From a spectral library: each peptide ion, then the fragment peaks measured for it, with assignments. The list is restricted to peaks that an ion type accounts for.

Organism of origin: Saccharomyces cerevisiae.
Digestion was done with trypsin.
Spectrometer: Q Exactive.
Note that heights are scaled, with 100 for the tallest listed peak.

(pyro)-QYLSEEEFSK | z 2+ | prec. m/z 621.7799
(86.10 100) immonium L/I; (120.08 21) immonium F; (129.10 11) y1-18; (130.09 3) y1-17;
(136.08 8) immonium Y; (147.11 10) y1; (173.13 3) int. LS-28; (183.11 5) int. LS-18;
(189.09 3) int. SE-28; (199.07 7) int. SE-18; (201.12 9) int. LS; (217.08 6) int. SE;
(234.14 16) y2; (235.11 6) int. FS; (247.11 12) a2; (259.09 3) int. EE;
(381.21 12) y3; (388.19 3) b3; (457.21 5) b4-18; (510.26 9) y4;
(639.29 17) y5; (750.32 3) y6-18; (768.34 18) y6; (837.36 3) y7-18;
(855.37 43) y7; (968.45 3) y8
Estimated confidence: confident, 99%

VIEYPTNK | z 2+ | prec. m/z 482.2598
(70.07 23) immonium P; (72.08 54) immonium V; (74.06 11) immonium T; (84.04 9) immonium E-18;
(84.08 19) immonium K-17; (86.10 100) immonium L/I; (102.06 6) immonium E; (129.10 28) y1-18;
(130.09 7) y1-17; (136.08 9) immonium Y; (147.11 12) y1; (185.16 58) a2;
(213.16 14) b2; (261.16 7) y2; (441.24 6) y4-18; (442.23 5) y4-17;
(459.25 28) y4; (622.32 11) y5; (733.35 7) y6-18; (751.36 13) y6
Estimated confidence: confident, 99%

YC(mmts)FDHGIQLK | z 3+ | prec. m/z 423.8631
(101.07 3) immonium Q; (110.07 12) immonium H; (120.08 10) immonium F; (129.10 16) y1-18;
(130.09 11) y1-17; (136.08 100) immonium Y; (147.11 15) y1; (253.09 3) int. DH;
(260.20 7) y2; (285.07 8) a2; (299.17 4) int. GIQ; (348.21 10) y6^2+;
(370.24 3) y3-18; (371.23 4) y3-17; (400.16 2) int. FDH; (405.73 5) y7^2+;
(436.23 2) int. HGIQ; (479.26 6) y8^2+; (501.34 2) y4; (553.76 7) y9^2+;
(558.36 12) y5; (695.42 7) y6; (810.44 5) y7
Estimated confidence: confident, 99%